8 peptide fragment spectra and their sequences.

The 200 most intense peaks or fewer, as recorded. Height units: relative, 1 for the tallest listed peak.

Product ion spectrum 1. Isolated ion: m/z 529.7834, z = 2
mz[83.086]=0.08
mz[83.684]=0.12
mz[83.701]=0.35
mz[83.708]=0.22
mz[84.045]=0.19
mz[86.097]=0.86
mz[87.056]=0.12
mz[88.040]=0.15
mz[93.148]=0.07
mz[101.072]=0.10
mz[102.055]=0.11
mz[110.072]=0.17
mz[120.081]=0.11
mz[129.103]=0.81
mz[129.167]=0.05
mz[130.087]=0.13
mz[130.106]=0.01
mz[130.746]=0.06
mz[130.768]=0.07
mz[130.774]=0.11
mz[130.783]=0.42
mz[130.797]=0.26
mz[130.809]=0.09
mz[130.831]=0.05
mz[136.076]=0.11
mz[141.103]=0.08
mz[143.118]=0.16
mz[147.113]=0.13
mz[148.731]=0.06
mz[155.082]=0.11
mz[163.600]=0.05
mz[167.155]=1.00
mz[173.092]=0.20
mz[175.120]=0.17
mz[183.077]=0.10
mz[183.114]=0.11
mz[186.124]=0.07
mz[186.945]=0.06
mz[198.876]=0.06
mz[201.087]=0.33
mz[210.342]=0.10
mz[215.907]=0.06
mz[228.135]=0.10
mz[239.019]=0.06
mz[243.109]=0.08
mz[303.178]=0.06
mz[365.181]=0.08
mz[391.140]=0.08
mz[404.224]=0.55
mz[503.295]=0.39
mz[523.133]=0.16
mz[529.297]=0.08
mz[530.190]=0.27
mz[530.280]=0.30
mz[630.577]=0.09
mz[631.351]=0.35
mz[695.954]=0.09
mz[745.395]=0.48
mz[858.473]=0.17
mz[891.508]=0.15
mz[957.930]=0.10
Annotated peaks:
m/z 84.045: immonium E-18
m/z 86.097: immonium L/I
m/z 87.056: immonium N
m/z 101.072: immonium Q
m/z 102.055: a1
m/z 173.092: a2
m/z 175.120: y1
m/z 183.077: b2-18
m/z 201.087: b2
m/z 303.178: y2
m/z 404.224: y3
m/z 503.295: y4
m/z 631.351: y5
m/z 745.395: y6
m/z 858.473: y7
Likeliest peptide: EALNQVTQR - 99%
Share of listed intensity explained: 37% | Cleavages seen: 7 of 8 | Source protein: Protein kinase C delta type (PRKCD, Q05655) | Measured neutral mass: 1057.552 Da

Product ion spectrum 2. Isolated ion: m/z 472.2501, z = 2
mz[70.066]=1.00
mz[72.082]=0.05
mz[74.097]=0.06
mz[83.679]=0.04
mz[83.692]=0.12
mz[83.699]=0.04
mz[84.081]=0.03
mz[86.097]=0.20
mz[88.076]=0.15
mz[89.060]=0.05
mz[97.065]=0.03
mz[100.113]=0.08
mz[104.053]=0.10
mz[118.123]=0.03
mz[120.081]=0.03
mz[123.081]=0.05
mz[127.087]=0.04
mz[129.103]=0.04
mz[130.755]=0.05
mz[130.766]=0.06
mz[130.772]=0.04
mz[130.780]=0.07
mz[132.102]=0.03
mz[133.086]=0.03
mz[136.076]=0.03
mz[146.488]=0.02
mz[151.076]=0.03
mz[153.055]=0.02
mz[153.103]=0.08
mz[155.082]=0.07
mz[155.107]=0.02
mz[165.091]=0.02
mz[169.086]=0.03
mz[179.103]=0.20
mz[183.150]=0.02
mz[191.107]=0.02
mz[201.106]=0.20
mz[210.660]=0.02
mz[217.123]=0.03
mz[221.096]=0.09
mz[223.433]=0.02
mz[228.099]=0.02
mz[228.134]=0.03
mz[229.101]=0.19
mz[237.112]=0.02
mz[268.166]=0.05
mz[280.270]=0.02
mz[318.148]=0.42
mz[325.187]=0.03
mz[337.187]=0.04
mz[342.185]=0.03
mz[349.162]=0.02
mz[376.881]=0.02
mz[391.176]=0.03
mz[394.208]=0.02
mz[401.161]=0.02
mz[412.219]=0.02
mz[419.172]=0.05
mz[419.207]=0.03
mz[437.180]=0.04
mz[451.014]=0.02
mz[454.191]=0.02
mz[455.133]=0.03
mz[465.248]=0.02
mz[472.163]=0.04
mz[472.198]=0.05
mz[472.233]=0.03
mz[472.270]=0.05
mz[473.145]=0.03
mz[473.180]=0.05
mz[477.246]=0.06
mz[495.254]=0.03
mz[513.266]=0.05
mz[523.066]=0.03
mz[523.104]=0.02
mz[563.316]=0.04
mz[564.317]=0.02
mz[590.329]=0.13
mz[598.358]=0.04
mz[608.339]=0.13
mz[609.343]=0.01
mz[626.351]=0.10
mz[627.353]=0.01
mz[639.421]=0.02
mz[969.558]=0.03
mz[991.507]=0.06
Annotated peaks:
m/z 70.066: immonium P
m/z 86.097: immonium L/I
m/z 104.053: immonium M
m/z 127.087: a2
m/z 155.082: b2
m/z 201.106: int(PM-28)
m/z 221.096: y2
m/z 229.101: int(PM)
m/z 268.166: b3
m/z 318.148: y3
m/z 325.187: b4
m/z 342.185: int(IPM)
m/z 394.208: b5-18
m/z 412.219: b5
m/z 495.254: b6-18
m/z 513.266: b6
m/z 598.358: a7
m/z 608.339: b7-18
m/z 609.343: b7-18 M+1
m/z 626.351: b7
m/z 627.353: b7 M+1
Likeliest peptide: GPLGSTIPMA - 99%
Share of listed intensity explained: 51% | Cleavages seen: 7 of 9 | Source protein: DAZ-associated protein 2 (DAZAP2, Q15038) | Measured neutral mass: 942.486 Da

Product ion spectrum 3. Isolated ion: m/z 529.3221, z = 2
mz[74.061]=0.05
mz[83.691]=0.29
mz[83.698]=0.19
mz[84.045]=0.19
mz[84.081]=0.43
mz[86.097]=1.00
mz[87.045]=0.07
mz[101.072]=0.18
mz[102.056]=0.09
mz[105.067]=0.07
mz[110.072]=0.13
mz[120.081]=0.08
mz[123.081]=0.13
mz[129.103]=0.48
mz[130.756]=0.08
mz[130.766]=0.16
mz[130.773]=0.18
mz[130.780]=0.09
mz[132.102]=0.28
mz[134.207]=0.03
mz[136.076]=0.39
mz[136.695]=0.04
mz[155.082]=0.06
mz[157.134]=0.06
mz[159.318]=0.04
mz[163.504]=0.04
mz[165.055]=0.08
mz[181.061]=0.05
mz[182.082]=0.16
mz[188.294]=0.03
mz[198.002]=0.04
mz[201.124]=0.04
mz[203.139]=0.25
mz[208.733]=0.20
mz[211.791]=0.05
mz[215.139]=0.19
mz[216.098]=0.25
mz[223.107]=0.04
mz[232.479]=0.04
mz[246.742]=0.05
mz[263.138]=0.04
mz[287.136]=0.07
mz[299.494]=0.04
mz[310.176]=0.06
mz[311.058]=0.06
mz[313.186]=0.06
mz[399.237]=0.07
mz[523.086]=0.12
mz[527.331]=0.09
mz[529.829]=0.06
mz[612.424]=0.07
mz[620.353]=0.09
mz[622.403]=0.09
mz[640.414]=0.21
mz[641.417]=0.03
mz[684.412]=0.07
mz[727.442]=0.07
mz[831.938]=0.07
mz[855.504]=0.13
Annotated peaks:
m/z 84.045: immonium E-18
m/z 84.081: immonium K-17
m/z 86.097: immonium L/I
m/z 101.072: immonium Q
m/z 102.056: a1
m/z 132.102: y1
m/z 203.139: y2
m/z 215.139: a2
m/z 287.136: int(SQA)
m/z 313.186: y3-18
m/z 399.237: b3
m/z 527.331: b4
m/z 622.403: b5-18
m/z 640.414: b5
m/z 641.417: b5 M+1
m/z 727.442: b6
m/z 855.504: b7
Likeliest peptide: ELRKISQAL - 99%
Share of listed intensity explained: 44% | Cleavages seen: 6 of 8 | Source protein: RNA polymerase II-associated protein 3 (RPAP3, Q9H6T3) | Measured neutral mass: 1056.630 Da

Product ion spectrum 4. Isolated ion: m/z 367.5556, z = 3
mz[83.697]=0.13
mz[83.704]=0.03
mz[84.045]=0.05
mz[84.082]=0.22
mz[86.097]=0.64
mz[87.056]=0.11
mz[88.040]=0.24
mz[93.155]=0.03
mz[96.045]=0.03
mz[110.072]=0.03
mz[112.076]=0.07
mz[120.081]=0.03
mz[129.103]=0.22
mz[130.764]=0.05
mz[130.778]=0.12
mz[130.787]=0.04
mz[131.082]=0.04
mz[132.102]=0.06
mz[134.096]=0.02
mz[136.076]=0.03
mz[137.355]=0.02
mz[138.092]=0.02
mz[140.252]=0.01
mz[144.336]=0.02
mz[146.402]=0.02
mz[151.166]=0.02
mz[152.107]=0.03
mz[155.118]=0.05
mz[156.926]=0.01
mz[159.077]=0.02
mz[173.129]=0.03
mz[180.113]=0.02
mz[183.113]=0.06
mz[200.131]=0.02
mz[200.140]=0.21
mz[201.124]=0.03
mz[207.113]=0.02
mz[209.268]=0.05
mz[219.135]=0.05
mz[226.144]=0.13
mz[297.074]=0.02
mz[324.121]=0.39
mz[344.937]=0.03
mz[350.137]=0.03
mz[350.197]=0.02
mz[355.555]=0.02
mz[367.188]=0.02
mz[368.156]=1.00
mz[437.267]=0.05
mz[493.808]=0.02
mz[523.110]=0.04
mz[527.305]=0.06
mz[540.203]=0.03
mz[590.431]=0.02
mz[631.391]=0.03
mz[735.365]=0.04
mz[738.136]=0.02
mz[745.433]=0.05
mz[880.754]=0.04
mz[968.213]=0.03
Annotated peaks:
m/z 84.045: immonium Q-17
m/z 84.082: immonium K-17
m/z 86.097: immonium L/I
m/z 87.056: a1
m/z 132.102: y1
m/z 200.140: a2
m/z 201.124: y2-18
m/z 219.135: y2
m/z 437.267: y7^2
m/z 493.808: y8^2
m/z 527.305: int(KNRQ)
m/z 631.391: y5
m/z 745.433: y6
Likeliest peptide: NLKNRQKSL - 99%
Share of listed intensity explained: 32% | Cleavages seen: 6 of 8 | Source protein: G patch domain-containing protein 11 (GPATCH11, Q8N954) | Measured neutral mass: 1099.645 Da

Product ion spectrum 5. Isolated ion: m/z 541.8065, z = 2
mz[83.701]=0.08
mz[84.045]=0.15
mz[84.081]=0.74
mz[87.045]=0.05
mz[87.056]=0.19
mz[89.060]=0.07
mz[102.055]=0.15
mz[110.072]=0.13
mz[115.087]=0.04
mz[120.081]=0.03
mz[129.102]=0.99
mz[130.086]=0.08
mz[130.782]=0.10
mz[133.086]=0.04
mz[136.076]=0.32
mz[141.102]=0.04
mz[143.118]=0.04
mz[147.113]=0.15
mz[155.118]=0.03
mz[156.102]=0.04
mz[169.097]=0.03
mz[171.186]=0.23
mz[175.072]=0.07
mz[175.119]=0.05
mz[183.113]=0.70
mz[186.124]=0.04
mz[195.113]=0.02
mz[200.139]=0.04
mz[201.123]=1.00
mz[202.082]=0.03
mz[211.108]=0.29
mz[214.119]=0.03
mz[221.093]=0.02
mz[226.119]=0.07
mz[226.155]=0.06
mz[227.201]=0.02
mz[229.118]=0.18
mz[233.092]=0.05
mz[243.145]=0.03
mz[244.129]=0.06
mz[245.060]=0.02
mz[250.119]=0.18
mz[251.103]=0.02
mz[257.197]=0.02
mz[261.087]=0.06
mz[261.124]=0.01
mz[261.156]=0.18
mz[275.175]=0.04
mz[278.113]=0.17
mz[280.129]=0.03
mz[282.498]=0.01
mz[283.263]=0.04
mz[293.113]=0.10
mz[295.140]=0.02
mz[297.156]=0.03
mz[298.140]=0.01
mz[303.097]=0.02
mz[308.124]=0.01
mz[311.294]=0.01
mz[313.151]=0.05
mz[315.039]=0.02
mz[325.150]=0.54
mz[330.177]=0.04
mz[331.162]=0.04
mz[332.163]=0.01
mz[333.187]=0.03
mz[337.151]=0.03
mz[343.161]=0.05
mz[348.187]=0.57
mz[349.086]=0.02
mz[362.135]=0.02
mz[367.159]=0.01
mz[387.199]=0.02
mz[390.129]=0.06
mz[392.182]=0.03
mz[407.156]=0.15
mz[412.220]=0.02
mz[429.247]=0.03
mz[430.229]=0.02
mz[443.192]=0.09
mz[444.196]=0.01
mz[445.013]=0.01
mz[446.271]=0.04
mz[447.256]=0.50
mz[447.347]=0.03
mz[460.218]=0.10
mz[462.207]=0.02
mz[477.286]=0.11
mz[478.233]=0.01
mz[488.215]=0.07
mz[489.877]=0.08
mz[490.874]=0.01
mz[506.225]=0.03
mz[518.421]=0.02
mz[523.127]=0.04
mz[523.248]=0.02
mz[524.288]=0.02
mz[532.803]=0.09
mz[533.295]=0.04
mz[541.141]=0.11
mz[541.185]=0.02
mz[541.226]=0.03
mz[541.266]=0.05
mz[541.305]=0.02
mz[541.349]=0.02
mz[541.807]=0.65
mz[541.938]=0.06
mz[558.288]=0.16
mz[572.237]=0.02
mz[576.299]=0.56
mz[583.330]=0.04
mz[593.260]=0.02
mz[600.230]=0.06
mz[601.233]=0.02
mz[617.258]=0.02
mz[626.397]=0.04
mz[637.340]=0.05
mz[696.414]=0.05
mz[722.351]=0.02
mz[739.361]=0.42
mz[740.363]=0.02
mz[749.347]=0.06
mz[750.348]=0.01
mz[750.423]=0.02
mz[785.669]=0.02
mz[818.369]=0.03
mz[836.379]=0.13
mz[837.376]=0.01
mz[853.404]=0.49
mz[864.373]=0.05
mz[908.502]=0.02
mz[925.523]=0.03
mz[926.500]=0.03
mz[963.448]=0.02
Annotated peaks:
m/z 84.045: immonium E-18
m/z 102.055: a1
m/z 110.072: immonium H
m/z 175.119: y1
m/z 333.187: y3
m/z 387.199: b3
m/z 429.247: y4-17
m/z 446.271: y4
m/z 477.286: y8^2
m/z 532.803: p-18^2
m/z 533.295: p-17^2
m/z 541.807: p^2
m/z 583.330: y5
m/z 637.340: b5
m/z 696.414: y6
m/z 750.423: b6
m/z 908.502: b8
Likeliest peptide: ETRLHITGR - 90%
Share of listed intensity explained: 12% | Cleavages seen: 6 of 8 | Source protein: NEDD8 ultimate buster 1 (NUB1, Q9Y5A7) | Measured neutral mass: 1081.598 Da

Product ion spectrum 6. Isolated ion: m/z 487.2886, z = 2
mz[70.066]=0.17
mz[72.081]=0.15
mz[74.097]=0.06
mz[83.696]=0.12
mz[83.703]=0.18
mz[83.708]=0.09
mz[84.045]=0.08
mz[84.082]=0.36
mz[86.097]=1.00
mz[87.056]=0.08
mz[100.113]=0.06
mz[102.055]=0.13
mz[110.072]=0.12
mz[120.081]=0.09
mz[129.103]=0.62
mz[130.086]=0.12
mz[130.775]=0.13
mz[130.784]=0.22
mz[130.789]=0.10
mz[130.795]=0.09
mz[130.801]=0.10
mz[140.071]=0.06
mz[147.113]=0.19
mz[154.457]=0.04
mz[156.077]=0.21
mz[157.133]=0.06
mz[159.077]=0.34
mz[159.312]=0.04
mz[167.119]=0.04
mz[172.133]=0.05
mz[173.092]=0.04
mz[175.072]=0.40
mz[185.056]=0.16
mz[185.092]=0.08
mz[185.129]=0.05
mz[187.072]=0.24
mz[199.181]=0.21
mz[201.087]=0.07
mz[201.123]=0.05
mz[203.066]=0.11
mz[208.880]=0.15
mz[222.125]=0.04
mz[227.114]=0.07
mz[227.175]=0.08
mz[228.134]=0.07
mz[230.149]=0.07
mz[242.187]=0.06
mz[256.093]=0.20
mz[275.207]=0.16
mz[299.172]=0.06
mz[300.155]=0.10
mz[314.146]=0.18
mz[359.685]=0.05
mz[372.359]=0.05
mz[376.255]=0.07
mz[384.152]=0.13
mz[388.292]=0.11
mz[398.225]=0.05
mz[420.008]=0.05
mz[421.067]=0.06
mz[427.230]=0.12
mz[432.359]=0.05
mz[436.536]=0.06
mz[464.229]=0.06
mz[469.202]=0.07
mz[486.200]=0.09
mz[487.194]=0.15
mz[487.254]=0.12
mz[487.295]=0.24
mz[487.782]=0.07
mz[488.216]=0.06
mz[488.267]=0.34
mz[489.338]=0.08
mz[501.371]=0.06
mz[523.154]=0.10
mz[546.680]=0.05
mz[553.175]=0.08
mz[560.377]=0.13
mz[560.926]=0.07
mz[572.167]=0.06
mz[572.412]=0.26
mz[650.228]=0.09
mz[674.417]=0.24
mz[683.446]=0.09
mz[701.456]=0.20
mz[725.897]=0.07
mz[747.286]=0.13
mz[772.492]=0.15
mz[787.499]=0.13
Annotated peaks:
m/z 84.082: immonium K-17
m/z 86.097: immonium L/I
m/z 87.056: immonium N
m/z 129.103: y1-18
m/z 130.086: y1-17
m/z 147.113: y1
m/z 159.077: a2
m/z 187.072: b2
m/z 275.207: y2
m/z 299.172: int(ALN)
m/z 300.155: b3
m/z 376.255: y3
m/z 489.338: y4
m/z 560.377: y5
m/z 674.417: y6
m/z 787.499: y7
Likeliest peptide: DALNAITKK - 99%
Share of listed intensity explained: 33% | Cleavages seen: 7 of 8 | Source protein: Stalled ribosome sensor GCN1 (GCN1, Q92616) | Measured neutral mass: 972.563 Da

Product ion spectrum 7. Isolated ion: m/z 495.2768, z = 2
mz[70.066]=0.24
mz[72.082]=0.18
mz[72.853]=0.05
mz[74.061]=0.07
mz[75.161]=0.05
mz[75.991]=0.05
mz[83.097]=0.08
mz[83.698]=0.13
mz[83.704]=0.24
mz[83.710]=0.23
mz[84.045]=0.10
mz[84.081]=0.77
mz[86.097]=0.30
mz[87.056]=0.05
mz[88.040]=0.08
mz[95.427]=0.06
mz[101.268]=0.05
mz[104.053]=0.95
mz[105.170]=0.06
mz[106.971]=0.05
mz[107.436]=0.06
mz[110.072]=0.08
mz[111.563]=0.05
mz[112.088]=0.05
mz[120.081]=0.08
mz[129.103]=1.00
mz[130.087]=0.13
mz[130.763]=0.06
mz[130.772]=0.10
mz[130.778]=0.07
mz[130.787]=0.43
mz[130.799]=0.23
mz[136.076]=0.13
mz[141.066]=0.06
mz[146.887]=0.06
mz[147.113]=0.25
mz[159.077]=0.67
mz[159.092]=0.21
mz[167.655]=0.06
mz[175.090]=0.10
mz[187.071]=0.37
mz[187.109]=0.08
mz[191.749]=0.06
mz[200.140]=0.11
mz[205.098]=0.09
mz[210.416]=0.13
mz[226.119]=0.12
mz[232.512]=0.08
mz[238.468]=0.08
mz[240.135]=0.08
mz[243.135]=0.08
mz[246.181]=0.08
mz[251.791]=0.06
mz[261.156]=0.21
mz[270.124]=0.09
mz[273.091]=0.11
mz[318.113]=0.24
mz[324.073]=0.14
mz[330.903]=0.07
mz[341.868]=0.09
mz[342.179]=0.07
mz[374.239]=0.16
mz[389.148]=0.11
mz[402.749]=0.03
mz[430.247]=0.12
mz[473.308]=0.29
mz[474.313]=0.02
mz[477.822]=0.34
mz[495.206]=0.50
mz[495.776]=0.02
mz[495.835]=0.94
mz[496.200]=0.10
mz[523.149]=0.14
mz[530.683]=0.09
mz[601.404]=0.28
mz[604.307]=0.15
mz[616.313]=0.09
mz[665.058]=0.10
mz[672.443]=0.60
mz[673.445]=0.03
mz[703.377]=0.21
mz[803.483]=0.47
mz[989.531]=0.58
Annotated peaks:
m/z 72.082: immonium V
m/z 84.081: immonium K-17
m/z 86.097: immonium L/I
m/z 87.056: immonium N
m/z 88.040: a1
m/z 104.053: immonium M
m/z 129.103: y1-18
m/z 130.087: y1-17
m/z 147.113: y1
m/z 159.077: a2
m/z 187.071: b2
m/z 261.156: y2
m/z 318.113: b3
m/z 374.239: y3
m/z 389.148: b4
m/z 430.247: int(MAKV)
m/z 473.308: y4
m/z 474.313: y4 M+1
m/z 601.404: y5
m/z 616.313: b6
m/z 672.443: y6
m/z 673.445: y6 M+1
m/z 803.483: y7
Likeliest peptide: DAMAKVLNK - 99%
Share of listed intensity explained: 48% | Cleavages seen: 7 of 8 | Source protein: RRP15-like protein (RRP15, Q9Y3B9) | Measured neutral mass: 988.539 Da

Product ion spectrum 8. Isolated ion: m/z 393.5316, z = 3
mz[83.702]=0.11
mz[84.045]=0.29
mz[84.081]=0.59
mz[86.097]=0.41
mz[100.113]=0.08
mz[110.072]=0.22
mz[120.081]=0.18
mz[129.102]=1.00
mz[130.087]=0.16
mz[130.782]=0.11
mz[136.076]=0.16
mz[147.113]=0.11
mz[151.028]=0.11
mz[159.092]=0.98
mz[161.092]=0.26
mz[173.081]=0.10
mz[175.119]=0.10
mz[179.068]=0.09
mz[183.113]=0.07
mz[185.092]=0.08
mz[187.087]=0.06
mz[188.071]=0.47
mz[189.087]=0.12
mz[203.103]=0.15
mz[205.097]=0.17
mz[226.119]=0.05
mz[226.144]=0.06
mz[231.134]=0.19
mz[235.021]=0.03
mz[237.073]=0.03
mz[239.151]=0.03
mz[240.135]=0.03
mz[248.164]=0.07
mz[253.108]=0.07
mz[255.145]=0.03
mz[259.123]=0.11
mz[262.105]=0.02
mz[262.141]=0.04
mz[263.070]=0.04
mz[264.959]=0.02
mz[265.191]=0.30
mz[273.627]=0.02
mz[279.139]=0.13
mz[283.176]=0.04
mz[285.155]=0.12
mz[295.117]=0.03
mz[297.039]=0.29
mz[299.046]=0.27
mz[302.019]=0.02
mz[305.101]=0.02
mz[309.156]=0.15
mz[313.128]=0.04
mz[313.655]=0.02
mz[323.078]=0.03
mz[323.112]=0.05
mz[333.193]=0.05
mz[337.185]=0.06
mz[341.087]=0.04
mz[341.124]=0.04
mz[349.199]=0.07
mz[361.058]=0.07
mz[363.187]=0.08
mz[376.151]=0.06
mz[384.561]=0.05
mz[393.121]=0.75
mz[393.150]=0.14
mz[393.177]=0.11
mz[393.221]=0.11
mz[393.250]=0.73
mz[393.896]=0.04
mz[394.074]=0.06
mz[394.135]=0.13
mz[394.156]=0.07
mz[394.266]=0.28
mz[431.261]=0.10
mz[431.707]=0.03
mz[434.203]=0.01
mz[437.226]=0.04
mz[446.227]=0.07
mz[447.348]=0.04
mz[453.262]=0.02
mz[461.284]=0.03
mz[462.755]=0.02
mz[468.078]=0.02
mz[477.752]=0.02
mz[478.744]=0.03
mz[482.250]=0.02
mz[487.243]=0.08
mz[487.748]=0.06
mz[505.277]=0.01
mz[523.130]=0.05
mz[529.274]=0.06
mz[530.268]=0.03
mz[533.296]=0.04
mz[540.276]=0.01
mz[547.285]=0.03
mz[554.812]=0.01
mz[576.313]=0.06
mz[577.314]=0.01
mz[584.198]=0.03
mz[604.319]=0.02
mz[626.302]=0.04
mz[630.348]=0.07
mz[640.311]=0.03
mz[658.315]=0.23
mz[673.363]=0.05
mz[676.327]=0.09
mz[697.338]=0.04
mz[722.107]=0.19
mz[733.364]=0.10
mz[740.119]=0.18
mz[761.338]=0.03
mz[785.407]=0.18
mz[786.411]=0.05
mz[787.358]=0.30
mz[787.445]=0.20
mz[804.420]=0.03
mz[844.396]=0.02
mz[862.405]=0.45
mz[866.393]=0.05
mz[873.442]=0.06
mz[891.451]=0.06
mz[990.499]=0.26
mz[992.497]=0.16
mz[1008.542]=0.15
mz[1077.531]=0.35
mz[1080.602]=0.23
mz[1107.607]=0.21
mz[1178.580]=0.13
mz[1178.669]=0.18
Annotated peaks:
m/z 84.045: immonium E-18
m/z 84.081: immonium K-17
m/z 159.092: b3^2
m/z 161.092: a2
m/z 187.087: y1-18
m/z 189.087: b2
m/z 205.097: y1
m/z 333.193: y2
m/z 431.707: y6^2
m/z 446.227: b4
m/z 478.744: b8-18^2
m/z 487.243: y7-17^2
m/z 487.748: y7-17^2 M+1
m/z 529.274: int(ERDK)
m/z 530.268: y8-18^2
m/z 604.319: y4
m/z 733.364: y5
m/z 844.396: y6-18
m/z 862.405: y6
m/z 990.499: y7
m/z 1077.531: y8
m/z 1178.580: p
Likeliest peptide: TSKEERDKW - 99%
Share of listed intensity explained: 26% | Cleavages seen: 7 of 8 | Source protein: Structural maintenance of chromosomes protein 3 (SMC3, Q9UQE7) | Measured neutral mass: 1177.573 Da

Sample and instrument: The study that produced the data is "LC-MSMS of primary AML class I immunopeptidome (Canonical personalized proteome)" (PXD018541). The sample comes from Homo sapiens. About 98 million thawed leukemic blasts were snap-frozen. MHC class I peptides were immunopurified and analysed by label-free LC-MS/MS on a Q Exactive HF, mostly in two technical replicates per sample. No digest: the peptides were measured without adding a protease. Instrument of acquisition: Q Exactive HF.